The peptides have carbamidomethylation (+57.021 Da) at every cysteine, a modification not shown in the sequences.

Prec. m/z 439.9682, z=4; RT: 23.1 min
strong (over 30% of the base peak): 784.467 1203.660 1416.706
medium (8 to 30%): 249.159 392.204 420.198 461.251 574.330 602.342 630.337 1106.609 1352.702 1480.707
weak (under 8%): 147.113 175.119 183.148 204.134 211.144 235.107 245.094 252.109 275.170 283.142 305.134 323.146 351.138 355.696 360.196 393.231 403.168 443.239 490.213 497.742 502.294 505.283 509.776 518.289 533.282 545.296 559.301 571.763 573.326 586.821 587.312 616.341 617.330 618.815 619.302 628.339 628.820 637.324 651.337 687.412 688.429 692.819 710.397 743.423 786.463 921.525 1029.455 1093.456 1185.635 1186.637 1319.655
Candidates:
1) LYPM[Oxidation]IEHM[Oxidation]HANLAGK - 0.90
Elemental formula: C77H121N21O22S2; Theoretical neutral mass: 1755.8436 Da; Explained intensity: 20%; Bonds covered: 9 of 14; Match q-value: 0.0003; From protein: Polyadenylate-binding protein (pAbp, P21187); Position in protein: 576-590; Organism: Drosophila melanogaster; Precursor neutral mass: 1755.844 Da; Order taken from the database: L1-Y2, P3-M4, I5-E6, H7-M8, N11-L12
Fragment matches:
y_13-CH4SO	1416.706
y_13	1480.707
a_2	249.159
y_12-CH4SO	1319.655
b_8-H2O	1029.455
y_11++	618.815
y_2	204.134
y_6	573.326
y_7	710.397
y_5	502.294
y_3	275.170
y_7++	355.696
y_9++	497.742
y_1	147.113
Another precursor seems to contribute: LPANHPLLTGQR/3 at m/z 439.59, with y_1 175.119, b_2 211.144, y_3 360.196, b_5 533.282, y_5 574.330, b_6 630.337, y_6 687.412, y_7 784.467, y_8 921.525, y_10 1106.609, y_11 1203.660

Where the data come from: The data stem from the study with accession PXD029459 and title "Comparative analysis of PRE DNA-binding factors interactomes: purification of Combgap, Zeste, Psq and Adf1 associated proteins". Derived from Drosophila melanogaster. Sample conditions: strain: S2 cells; material: nuclear extract; extract: immunoprecipitation eluate. enzyme=trypsin. Spectra from Orbitrap Fusion Lumos.